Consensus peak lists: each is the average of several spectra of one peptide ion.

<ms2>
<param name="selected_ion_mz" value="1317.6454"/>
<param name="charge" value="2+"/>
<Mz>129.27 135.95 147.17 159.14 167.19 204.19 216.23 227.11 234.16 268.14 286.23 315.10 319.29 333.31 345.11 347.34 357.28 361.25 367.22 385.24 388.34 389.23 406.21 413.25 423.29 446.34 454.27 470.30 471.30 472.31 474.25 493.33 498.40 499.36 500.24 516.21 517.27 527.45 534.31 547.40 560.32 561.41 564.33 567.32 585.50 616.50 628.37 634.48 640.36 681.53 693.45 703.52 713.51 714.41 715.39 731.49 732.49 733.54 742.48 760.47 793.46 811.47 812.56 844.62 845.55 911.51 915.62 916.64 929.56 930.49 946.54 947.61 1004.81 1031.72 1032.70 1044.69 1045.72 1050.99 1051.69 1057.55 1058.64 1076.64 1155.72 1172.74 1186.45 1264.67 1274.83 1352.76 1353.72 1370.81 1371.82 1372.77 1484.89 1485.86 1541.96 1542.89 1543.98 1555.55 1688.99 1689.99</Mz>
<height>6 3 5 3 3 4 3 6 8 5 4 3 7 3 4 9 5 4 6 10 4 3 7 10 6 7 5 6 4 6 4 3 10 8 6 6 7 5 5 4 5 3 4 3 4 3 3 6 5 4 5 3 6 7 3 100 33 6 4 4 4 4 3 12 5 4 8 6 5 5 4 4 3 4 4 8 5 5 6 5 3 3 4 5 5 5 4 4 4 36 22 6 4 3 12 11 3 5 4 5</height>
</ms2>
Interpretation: FGNSQPEWFGNPTQEALPSTVLSK
Conf.: 99%
Other candidates: -
PTMs: none; Share of listed intensity explained: 59%; Backbone bonds with an ion: 19 of 23; Order not fixed by the main ion series: F1-N3, P6-E7, P12-T13
Fragment annotation: 147.17 = y1; 159.14 = imm(W); 216.23 = y2-H2O; 234.16 = y2; 319.29 = b3; 347.34 = y3; 388.34 = b4-H2O; 406.21 = b4; 446.34 = y4; 516.21 = b5-H2O; 517.27 = b5-NH3; 534.31 = b5; 547.40 = y5; 616.50 = y6-H2O; 634.48 = y6; 713.51 = y7-H2O; 714.41 = y7-NH3; 715.39 = y7-NH3 iso1; 731.49 = y7; 732.49 = y7 iso1; 760.47 = b7; 844.62 = y8; 845.55 = y8 iso1; 915.62 = y9; 916.64 = y9 iso1; 946.54 = b8; 1044.69 = y10; 1045.72 = y10 iso1; 1076.64 = b9-NH3; 1155.72 = y11-NH3; 1172.74 = y11; 1264.67 = b11; 1352.76 = y13-H2O; 1370.81 = y13; 1371.82 = y13 iso1; 1484.89 = y14; 1485.86 = y14 iso1; 1541.96 = y15; 1542.89 = y15 iso1; 1688.99 = y16; 1689.99 = y16 iso1

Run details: Species of origin: Zea mays. Ion dissociation was performed by HCD. Fragment tolerance: 0.5 m/z.